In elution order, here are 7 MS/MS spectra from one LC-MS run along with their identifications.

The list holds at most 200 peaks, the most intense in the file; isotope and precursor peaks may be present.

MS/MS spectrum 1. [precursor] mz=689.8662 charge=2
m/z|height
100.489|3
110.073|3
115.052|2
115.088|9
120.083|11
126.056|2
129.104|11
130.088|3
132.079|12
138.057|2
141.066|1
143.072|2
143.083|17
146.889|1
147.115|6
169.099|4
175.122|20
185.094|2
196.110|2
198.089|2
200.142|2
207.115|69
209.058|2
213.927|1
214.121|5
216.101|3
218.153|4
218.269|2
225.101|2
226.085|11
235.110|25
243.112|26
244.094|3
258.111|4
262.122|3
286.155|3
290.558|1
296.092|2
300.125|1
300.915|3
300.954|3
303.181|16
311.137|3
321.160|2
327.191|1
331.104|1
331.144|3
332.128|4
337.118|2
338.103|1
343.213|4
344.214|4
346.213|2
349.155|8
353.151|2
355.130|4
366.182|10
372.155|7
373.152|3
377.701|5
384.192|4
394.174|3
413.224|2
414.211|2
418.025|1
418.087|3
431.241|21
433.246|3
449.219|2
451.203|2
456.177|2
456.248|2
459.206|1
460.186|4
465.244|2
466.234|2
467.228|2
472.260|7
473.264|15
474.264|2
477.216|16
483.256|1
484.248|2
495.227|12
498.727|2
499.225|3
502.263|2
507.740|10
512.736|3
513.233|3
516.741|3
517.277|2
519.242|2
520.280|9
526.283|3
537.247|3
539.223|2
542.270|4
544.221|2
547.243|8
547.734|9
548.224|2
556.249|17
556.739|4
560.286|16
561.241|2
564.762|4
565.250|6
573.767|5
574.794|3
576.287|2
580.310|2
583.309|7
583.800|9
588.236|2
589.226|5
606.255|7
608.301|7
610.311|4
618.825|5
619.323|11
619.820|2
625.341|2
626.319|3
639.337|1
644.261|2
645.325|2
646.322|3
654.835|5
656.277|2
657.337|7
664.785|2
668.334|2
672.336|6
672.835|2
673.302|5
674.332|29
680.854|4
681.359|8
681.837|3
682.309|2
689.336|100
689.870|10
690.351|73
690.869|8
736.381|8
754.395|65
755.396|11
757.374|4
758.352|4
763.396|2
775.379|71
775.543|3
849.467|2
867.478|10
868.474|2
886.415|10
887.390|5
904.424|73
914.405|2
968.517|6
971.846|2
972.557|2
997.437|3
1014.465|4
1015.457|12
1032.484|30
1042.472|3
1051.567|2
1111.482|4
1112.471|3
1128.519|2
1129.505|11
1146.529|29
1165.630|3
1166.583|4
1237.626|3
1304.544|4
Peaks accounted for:
* 110.073 = imm H
* 115.088 = a2
* 129.104 = y1-H2O
* 130.088 = y1-NH3
* 143.083 = b2
* 147.115 = y1
* 196.110 = b3-H2O
* 198.089 = SGA-H2O internal
* 200.142 = y2-H2O
* 214.121 = b3
* 216.101 = SGA internal
* 218.153 = y2
* 311.137 = b4-NH3
* 346.213 = y4
* 377.701 = y8 2+
* 394.174 = b5-NH3
* 433.246 = y5
* 495.227 = b6-NH3
* 502.263 = y6-H2O
* 517.277 = y11-H2O 2+
* 520.280 = y6
* 526.283 = y11 2+
* 537.247 = PHSSGA internal
* 574.794 = y12-NH3 2+
* 583.309 = y12 2+
* 610.311 = y13-NH3 2+
* 618.825 = y13 2+
* 625.341 = b7
* 657.337 = y7
* 681.359 = precursor-NH3 2+
* 689.870 = precursor 2+
* 736.381 = y8-H2O
* 754.395 = y8
* 755.396 = y8 isotope
* 849.467 = y9-H2O
* 867.478 = y9
* 1051.567 = y11
Match: AAANT[Dehydrated]TLPHSSGAAK (prob. 90%)
Mass error: +12.9 ppm

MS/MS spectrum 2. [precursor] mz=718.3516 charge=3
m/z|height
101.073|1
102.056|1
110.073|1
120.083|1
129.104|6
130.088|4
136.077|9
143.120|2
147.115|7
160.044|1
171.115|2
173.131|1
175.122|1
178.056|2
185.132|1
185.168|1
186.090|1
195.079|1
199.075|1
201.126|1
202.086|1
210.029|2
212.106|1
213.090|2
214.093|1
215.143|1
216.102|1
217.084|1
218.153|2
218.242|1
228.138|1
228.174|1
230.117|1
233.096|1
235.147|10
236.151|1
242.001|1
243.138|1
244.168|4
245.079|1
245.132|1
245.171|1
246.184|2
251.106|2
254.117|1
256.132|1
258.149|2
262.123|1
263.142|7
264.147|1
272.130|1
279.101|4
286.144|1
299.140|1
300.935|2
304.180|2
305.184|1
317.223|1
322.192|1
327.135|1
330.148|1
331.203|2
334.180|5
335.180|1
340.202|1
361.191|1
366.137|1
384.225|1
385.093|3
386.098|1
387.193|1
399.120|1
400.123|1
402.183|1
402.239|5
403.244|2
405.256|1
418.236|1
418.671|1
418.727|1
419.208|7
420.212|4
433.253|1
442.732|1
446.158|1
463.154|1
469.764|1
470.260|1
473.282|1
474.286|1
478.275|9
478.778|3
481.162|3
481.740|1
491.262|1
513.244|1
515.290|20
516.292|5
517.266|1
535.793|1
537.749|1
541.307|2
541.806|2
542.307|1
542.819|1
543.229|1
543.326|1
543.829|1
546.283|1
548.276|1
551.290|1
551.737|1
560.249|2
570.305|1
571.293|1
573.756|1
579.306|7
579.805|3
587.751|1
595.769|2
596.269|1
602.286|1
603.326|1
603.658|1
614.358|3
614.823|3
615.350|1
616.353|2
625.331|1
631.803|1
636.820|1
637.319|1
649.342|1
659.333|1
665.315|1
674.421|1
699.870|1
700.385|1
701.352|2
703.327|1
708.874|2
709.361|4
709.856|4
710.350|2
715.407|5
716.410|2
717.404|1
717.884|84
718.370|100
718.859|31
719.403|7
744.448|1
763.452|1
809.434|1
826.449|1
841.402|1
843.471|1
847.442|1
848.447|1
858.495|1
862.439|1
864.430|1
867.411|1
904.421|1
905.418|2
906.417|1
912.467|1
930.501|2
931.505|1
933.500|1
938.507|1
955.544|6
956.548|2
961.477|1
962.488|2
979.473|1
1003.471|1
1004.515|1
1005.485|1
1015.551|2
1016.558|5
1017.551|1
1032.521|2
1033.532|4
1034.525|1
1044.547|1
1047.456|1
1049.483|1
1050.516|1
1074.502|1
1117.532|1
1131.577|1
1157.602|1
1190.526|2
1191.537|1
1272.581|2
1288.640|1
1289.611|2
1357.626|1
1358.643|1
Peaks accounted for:
* 101.073 = imm Q
* 102.056 = imm E
* 129.104 = y1-H2O
* 130.088 = y1-NH3
* 136.077 = imm Y
* 147.115 = y1
* 235.147 = a2
* 236.151 = a2 isotope
* 244.168 = y2
* 245.132 = b2-H2O
* 245.171 = y2 isotope
* 258.149 = y5 2+
* 263.142 = b2
* 264.147 = b2 isotope
* 286.144 = AVD internal
* 331.203 = y3
* 334.180 = b3
* 335.180 = b3 isotope
* 387.193 = AVDT internal
* 405.256 = a4
* 418.236 = y4
* 433.253 = b4
* 446.158 = SDEN internal
* 515.290 = y5
* 516.292 = y5 isotope
* 548.276 = b5
* 614.358 = y6
* 715.407 = y7
* 716.410 = y7 isotope
* 826.449 = y8-NH3
* 843.471 = y8
* 930.501 = y9
* 931.505 = y9 isotope
* 1044.547 = y10
Match: YVAVDTQSDENSQTVPSSPK via the M+1 peak (prob. 98%)

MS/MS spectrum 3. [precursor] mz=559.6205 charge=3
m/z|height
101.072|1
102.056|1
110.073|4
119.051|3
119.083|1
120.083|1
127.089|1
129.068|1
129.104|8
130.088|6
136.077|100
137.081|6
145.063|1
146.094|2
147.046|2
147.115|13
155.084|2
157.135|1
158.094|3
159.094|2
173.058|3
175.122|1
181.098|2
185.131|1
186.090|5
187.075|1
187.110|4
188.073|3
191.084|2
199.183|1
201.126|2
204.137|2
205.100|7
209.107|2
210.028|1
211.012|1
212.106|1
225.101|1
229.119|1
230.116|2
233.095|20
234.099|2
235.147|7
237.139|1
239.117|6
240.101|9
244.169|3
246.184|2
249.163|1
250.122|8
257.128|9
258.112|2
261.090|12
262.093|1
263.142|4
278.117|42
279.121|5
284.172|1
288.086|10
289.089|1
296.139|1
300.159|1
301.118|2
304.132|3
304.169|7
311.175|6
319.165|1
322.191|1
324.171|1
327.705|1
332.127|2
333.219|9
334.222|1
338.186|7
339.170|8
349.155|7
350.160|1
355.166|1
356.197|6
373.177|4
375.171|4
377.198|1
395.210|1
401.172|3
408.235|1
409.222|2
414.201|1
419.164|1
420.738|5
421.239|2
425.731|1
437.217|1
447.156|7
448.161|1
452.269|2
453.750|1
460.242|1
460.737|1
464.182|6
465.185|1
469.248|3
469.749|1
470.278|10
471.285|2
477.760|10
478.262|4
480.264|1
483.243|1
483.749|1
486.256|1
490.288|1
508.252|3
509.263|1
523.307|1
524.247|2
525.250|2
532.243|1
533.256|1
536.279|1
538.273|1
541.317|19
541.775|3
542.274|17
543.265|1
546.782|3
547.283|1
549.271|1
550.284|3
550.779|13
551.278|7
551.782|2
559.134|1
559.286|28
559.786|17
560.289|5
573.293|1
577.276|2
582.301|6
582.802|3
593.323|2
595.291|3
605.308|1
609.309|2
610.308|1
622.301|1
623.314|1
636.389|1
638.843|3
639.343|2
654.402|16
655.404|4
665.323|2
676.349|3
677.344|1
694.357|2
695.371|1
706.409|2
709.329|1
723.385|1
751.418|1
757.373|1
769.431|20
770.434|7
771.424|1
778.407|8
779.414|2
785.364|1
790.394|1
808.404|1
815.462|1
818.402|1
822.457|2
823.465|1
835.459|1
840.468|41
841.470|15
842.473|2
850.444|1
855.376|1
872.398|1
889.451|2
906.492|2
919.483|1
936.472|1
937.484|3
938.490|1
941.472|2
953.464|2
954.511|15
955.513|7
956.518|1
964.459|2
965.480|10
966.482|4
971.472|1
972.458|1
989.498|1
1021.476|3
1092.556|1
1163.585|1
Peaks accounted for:
* 102.056 = imm E
* 110.073 = imm H
* 129.104 = y1-H2O
* 130.088 = y1-NH3
* 145.063 = a2
* 147.115 = y1
* 173.058 = b2
* 284.172 = y2
* 288.086 = b3
* 289.089 = b3 isotope
* 338.186 = y3-NH3
* 373.177 = a4
* 401.172 = b4
* 409.222 = y7-H2O 2+
* 453.750 = y8 2+
* 509.263 = y9-H2O 2+
* 538.273 = y10-NH3 2+
* 546.782 = y10 2+
* 547.283 = y10 2+ isotope
* 573.293 = y11-H2O 2+
* 582.301 = y11 2+
* 582.802 = y11 2+ isotope
* 593.323 = y5
* 638.843 = y12 2+
* 639.343 = y12 2+ isotope
* 706.409 = y6
* 835.459 = y7
* 906.492 = y8
* 1092.556 = y10
* 1163.585 = y11
Match: N[Deamidated]GDIIAGEAEITHAHK (prob. 90%)
Mass error: +13.8 ppm

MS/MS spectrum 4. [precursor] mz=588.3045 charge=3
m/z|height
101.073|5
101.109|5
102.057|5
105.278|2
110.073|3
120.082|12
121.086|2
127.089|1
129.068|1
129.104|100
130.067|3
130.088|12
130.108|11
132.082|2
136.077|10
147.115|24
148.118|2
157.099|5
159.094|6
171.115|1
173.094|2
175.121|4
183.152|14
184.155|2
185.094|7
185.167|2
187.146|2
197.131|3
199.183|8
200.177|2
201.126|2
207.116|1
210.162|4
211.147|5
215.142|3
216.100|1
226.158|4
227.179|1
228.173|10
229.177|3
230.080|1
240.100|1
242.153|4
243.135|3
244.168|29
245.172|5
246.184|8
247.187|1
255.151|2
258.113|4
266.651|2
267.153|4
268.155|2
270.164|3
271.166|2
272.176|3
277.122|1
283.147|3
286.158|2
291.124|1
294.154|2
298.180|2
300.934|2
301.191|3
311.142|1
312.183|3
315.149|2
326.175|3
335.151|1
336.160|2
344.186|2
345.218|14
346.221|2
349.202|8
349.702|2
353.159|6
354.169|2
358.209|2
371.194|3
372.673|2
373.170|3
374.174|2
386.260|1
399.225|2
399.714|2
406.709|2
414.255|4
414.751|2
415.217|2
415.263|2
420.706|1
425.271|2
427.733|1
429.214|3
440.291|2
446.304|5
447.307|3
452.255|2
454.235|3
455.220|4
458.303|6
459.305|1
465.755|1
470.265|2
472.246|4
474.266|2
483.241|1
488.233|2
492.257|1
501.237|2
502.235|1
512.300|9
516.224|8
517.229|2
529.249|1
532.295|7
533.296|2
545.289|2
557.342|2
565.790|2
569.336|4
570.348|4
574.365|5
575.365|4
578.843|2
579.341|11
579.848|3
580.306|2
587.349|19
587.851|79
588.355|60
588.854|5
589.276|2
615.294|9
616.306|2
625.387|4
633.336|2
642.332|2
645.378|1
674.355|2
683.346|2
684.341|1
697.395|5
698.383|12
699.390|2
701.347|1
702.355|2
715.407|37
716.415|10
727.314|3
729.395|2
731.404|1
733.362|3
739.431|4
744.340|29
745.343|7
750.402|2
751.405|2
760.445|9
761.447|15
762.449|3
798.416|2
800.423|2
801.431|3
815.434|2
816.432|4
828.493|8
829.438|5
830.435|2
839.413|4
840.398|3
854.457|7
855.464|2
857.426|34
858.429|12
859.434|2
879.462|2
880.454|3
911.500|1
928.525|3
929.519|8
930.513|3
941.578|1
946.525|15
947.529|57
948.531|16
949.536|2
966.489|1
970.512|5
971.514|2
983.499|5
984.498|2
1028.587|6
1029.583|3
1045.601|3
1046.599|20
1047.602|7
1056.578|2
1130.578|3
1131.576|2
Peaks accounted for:
* 102.057 = imm E
* 110.073 = imm H
* 120.082 = imm F
* 121.086 = imm F isotope
* 136.077 = imm Y
* 157.099 = a2
* 175.121 = y1
* 185.094 = b2
* 298.180 = b3
* 312.183 = y2
* 399.225 = b4
* 425.271 = y3
* 427.733 = y7 2+
* 452.255 = b5-H2O
* 470.265 = b5
* 492.257 = y8 2+
* 512.300 = y4
* 565.790 = y9 2+
* 625.387 = y5
* 633.336 = b6
* 733.362 = y12 2+
* 739.431 = y6
* 829.438 = y14-H2O 2+
* 854.457 = y7
* 855.464 = y7 isotope
* 983.499 = y8
* 984.498 = y8 isotope
* 1130.578 = y9
* 1131.576 = y9 isotope
Match: SPITAYFEN[Deamidated]NLSLHR (prob. 85%) or SPITAYFENN[Deamidated]LSLHR (prob. 5%)
Mass error: +13.1 ppm

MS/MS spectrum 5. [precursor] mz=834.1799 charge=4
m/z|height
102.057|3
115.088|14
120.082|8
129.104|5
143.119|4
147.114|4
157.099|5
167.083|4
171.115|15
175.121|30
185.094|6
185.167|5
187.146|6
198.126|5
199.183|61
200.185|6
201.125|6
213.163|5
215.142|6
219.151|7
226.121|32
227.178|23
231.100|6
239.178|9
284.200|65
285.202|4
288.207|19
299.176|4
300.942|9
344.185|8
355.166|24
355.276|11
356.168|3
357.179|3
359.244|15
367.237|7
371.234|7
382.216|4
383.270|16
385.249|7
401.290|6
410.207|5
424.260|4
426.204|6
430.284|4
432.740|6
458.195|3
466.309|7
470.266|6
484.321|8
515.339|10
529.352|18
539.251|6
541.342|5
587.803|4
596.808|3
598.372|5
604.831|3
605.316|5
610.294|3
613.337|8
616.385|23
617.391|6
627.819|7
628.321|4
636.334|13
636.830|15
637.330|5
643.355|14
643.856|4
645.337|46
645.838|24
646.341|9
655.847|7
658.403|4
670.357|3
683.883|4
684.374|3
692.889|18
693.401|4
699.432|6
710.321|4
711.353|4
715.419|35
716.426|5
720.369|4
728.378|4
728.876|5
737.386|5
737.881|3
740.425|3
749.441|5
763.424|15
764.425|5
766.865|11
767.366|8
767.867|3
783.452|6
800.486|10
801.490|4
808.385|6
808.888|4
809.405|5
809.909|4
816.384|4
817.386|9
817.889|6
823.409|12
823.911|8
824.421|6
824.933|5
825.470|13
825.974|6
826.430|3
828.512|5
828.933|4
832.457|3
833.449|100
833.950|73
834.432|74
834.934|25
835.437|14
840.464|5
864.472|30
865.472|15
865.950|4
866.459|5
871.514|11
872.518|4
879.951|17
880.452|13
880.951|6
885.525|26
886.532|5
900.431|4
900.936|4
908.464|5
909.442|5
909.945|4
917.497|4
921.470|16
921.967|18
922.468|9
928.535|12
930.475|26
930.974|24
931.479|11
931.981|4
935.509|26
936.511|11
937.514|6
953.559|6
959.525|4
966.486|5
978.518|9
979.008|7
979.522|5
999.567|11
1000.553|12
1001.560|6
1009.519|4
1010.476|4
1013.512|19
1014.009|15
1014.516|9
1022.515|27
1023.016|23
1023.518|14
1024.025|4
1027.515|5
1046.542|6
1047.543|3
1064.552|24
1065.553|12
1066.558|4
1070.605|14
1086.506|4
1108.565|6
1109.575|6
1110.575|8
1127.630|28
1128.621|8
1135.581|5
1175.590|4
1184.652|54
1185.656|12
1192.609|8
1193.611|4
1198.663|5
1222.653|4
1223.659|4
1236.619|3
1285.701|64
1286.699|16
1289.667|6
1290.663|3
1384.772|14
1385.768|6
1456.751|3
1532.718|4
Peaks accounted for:
* 102.057 = imm E
* 120.082 = imm F
* 143.119 = IG-CO internal
* 157.099 = PS-CO internal
* 167.083 = PS-H2O internal
* 171.115 = IG internal
* 175.121 = y1
* 185.094 = PS internal
* 187.146 = LT-CO internal
* 198.126 = PQ-CO internal
* 199.183 = a2
* 200.185 = a2 isotope
* 215.142 = LT internal
* 226.121 = PQ internal
* 227.178 = b2
* 284.200 = b3
* 285.202 = b3 isotope
* 288.207 = y2
* 355.166 = PQE internal
* 356.168 = PQE internal isotope
* 357.179 = IGAD internal
* 382.216 = y6 2+
* 401.290 = y3
* 410.207 = PSPQ internal
* 426.204 = PQEA internal
* 432.740 = y7 2+
* 470.266 = b5
* 515.339 = y4
* 539.251 = PSPQE internal
* 587.803 = y10-H2O 2+
* 596.808 = y10 2+
* 598.372 = y5-H2O
* 610.294 = PSPQEA internal
* 613.337 = y11-CH4SO 2+
* 616.385 = y5
* 617.391 = y5 isotope
* 636.334 = y11-H2O 2+
* 636.830 = y11-NH3 2+
* 637.330 = y11-NH3 2+ isotope
* 645.337 = y11 2+
* 645.838 = y11 2+ isotope
* 646.341 = y11 2+ 2nd isotope
* 728.378 = y13-H2O 2+
* 728.876 = y13-H2O 2+ isotope
* 737.386 = y13 2+
* 737.881 = y13 2+ isotope
* 763.424 = y6
* 764.425 = y6 isotope
* 766.865 = b14 2+
* 767.366 = b14 2+ isotope
* 767.867 = b14 2+ 2nd isotope
* 823.409 = b15 2+
* 823.911 = b15 2+ isotope
* 864.472 = y7
* 865.472 = y7 isotope
* 871.514 = y8-CH4SO
* 872.518 = y8-CH4SO isotope
* 879.951 = b16 2+
* 880.452 = b16 2+ isotope
* 880.951 = b16 2+ 2nd isotope
* 917.497 = y8-H2O
* 921.470 = b17-H2O 2+
* 921.967 = b17-H2O 2+ isotope
* 922.468 = b17-H2O 2+ 2nd isotope
* 930.475 = b17 2+
* 930.974 = b17 2+ isotope
* 931.479 = b17 2+ 2nd isotope
* 931.981 = b17 2+ 3rd isotope
* 935.509 = y8
* 936.511 = y8 isotope
* 937.514 = y8 2nd isotope
* 1000.553 = y9-CH4SO
* 1001.560 = y9-CH4SO isotope
* 1013.512 = b19-H2O 2+
* 1014.009 = b19-H2O 2+ isotope
* 1014.516 = b19-H2O 2+ 2nd isotope
* 1022.515 = b19 2+
* 1023.016 = b19 2+ isotope
* 1023.518 = b19 2+ 2nd isotope
* 1024.025 = b19 2+ 3rd isotope
* 1046.542 = y9-H2O
* 1047.543 = y9-H2O isotope
* 1064.552 = y9
* 1065.553 = y9 isotope
* 1066.558 = y9 2nd isotope
* 1128.621 = y10-CH4SO
* 1175.590 = y10-NH3
* 1192.609 = y10
* 1193.611 = y10 isotope
* 1289.667 = y11
* 1290.663 = y11 isotope
* 1532.718 = b14
Match: LIGADDFYDKHAGELLTPSPQEATM[Oxidation]TNLIR via the M+1 peak (prob. 99%)

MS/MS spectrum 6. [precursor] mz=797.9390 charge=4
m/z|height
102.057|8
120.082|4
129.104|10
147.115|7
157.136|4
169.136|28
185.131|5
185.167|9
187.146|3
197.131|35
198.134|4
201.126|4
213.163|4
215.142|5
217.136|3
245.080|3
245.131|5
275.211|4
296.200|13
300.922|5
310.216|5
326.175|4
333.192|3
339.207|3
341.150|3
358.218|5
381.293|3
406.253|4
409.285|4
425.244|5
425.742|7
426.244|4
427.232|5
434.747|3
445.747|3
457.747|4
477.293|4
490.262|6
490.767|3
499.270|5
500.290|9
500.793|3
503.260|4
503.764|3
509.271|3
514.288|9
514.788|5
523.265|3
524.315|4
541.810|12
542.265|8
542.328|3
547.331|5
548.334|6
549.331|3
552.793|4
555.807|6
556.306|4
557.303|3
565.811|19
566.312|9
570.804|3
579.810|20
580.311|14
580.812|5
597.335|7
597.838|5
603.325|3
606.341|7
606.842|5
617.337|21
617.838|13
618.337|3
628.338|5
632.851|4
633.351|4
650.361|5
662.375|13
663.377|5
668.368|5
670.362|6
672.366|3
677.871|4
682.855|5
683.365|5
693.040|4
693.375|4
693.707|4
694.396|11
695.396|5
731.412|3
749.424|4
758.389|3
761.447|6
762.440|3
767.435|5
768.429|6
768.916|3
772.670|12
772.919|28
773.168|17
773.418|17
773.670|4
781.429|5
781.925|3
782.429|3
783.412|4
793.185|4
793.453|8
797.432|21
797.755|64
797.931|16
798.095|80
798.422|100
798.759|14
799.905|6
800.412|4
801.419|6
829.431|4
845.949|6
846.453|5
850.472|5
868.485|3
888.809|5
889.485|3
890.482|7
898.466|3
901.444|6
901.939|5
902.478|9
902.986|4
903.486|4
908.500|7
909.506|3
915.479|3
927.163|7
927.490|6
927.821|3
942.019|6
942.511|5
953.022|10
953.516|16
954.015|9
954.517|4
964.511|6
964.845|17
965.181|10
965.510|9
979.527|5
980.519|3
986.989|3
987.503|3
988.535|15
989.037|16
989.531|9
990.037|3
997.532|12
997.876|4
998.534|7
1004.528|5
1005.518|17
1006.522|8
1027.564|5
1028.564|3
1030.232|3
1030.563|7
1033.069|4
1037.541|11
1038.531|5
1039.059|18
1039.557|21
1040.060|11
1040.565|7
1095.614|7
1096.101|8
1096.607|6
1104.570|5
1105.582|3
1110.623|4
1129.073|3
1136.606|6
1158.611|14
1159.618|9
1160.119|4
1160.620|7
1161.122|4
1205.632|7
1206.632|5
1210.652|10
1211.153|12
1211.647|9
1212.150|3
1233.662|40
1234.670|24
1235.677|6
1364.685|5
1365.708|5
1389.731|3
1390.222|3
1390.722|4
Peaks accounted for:
* 102.057 = imm E
* 129.104 = y1-H2O
* 147.115 = y1
* 169.136 = a2
* 197.131 = b2
* 198.134 = b2 isotope
* 275.211 = y2
* 296.200 = b3
* 310.216 = PVI internal
* 381.293 = a4
* 406.253 = y3
* 409.285 = b4
* 425.244 = PVID internal
* 445.747 = y8 2+
* 477.293 = y4
* 503.260 = y9 2+
* 503.764 = y9 2+ isotope
* 524.315 = b5
* 548.334 = y5
* 552.793 = y10 2+
* 603.325 = y11 2+
* 650.361 = b7-H2O
* 662.375 = y6
* 663.377 = y6 isotope
* 668.368 = b7
* 693.040 = y19 3+
* 693.375 = y19 3+ isotope
* 693.707 = y19 3+ 2nd isotope
* 749.424 = b8-H2O
* 761.447 = y7
* 767.435 = b8
* 772.670 = y29 4+
* 772.919 = y14-NH3 2+
* 773.418 = y14-NH3 2+ isotope
* 781.429 = y14 2+
* 781.925 = y14 2+ isotope
* 782.429 = y14 2+ 2nd isotope
* 793.185 = precursor-NH3 4+
* 797.432 = precursor 4+
* 845.949 = y15 2+
* 846.453 = y15 2+ isotope
* 850.472 = b9-H2O
* 868.485 = b9
* 890.482 = y8
* 902.478 = y16 2+
* 902.986 = y16 2+ isotope
* 903.486 = y16 2+ 2nd isotope
* 942.019 = b18 2+
* 953.022 = y17 2+
* 953.516 = y17 2+ isotope
* 954.015 = y17 2+ 2nd isotope
* 954.517 = y17 2+ 3rd isotope
* 964.511 = y27 3+
* 964.845 = y27 3+ isotope
* 965.181 = y27 3+ 2nd isotope
* 965.510 = y27 3+ 3rd isotope
* 979.527 = b10-H2O
* 987.503 = y9-H2O
* 988.535 = y18 2+
* 989.037 = y18 2+ isotope
* 989.531 = y18 2+ 2nd isotope
* 990.037 = y18 2+ 3rd isotope
* 997.532 = b10
* 998.534 = b10 isotope
* 1005.518 = y9
* 1006.522 = y9 isotope
* 1033.069 = b20-H2O 2+
* 1039.059 = y19 2+
* 1039.557 = y19 2+ isotope
* 1040.060 = y19 2+ 2nd isotope
* 1040.565 = y19 2+ 3rd isotope
* 1095.614 = y20 2+
* 1104.570 = y10
* 1105.582 = y10 isotope
* 1110.623 = b11
* 1205.632 = y11
* 1206.632 = y11 isotope
* 1210.652 = y22 2+
* 1211.153 = y22 2+ isotope
* 1211.647 = y22 2+ 2nd isotope
* 1212.150 = y22 2+ 3rd isotope
* 1389.731 = y26 2+
* 1390.222 = y26 2+ isotope
* 1390.722 = y26 2+ 2nd isotope
Match: VPVIDGSVTELTATLEKEVTVDEVNAAMKK via the M+2 peak (prob. 99%)

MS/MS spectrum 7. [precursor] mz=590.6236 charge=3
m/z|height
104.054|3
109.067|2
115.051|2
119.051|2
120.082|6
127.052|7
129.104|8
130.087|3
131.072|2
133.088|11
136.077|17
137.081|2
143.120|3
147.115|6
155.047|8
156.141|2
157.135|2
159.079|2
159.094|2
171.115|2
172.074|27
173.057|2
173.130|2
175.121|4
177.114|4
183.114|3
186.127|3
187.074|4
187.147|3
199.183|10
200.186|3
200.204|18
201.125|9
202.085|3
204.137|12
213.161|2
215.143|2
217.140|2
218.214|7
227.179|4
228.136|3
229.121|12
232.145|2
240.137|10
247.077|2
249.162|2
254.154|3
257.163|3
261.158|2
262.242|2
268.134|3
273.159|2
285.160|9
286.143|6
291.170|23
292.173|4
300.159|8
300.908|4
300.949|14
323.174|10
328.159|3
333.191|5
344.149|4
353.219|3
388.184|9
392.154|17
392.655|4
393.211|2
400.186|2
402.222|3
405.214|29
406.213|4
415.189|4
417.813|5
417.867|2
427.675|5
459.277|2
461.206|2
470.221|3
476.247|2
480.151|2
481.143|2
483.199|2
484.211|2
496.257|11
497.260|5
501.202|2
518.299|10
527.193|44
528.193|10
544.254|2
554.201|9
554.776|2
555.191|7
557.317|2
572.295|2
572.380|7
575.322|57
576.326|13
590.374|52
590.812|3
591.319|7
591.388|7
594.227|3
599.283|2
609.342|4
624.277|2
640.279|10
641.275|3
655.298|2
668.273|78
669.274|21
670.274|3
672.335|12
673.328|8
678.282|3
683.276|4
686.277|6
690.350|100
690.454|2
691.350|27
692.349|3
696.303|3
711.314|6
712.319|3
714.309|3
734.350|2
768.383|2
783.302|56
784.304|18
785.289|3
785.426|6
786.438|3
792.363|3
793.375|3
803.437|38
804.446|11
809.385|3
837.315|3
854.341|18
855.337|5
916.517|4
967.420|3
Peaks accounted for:
* 104.054 = imm M
* 129.104 = y1-H2O
* 130.087 = y1-NH3
* 143.120 = GL-CO internal
* 147.115 = y1
* 155.047 = b2-NH3
* 159.079 = DA-CO internal
* 171.115 = GL internal
* 172.074 = b2
* 173.057 = DG internal
* 186.127 = y2-H2O
* 187.074 = DA internal
* 199.183 = II-CO internal
* 200.186 = II-CO internal isotope
* 201.125 = ID-CO internal
* 202.085 = NS internal
* 204.137 = y2
* 227.179 = II internal
* 228.136 = NL internal
* 229.121 = ID internal
* 257.163 = a3
* 268.134 = b3-NH3
* 273.159 = y3-H2O
* 285.160 = b3
* 286.143 = IDG internal
* 291.170 = y3
* 292.173 = y3 isotope
* 300.159 = IDA internal
* 388.184 = y4-NH3
* 400.186 = DGLN internal
* 402.222 = y8 2+
* 405.214 = y4
* 518.299 = y5
* 527.193 = a5
* 528.193 = a5 isotope
* 555.191 = b5
* 575.322 = y6
* 576.326 = y6 isotope
* 640.279 = a6
* 668.273 = b6
* 669.274 = b6 isotope
* 670.274 = b6 2nd isotope
* 672.335 = y7-H2O
* 673.328 = y7-NH3
* 690.350 = y7
* 691.350 = y7 isotope
* 692.349 = y7 2nd isotope
* 734.350 = y14-H2O 2+
* 783.302 = b7
* 784.304 = b7 isotope
* 785.426 = y8-H2O
* 803.437 = y8
* 804.446 = y8 isotope
* 837.315 = b8-NH3
* 854.341 = b8
* 855.337 = b8 isotope
* 916.517 = y9
* 967.420 = b9
Match: GNLMDIDAIIDGLNSGK with an aluminium ion in place of three protons (+23.958 Da) (unlocalised) (prob. 90%)

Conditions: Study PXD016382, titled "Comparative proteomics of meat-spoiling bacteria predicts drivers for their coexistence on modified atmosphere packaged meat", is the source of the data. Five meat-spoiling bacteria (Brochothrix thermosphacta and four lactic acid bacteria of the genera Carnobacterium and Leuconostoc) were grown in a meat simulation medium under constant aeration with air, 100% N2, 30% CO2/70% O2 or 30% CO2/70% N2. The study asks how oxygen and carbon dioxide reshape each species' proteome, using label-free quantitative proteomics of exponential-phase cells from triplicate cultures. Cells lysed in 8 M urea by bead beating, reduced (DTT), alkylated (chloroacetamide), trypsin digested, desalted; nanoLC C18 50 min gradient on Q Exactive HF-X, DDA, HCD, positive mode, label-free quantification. Sample conditions: material: bacterial cells; medium: meat simulation medium; time: exponential growth phase. Digestion protease: trypsin. Mass spectrometer Q Exactive HF-X, fragmentation HCD.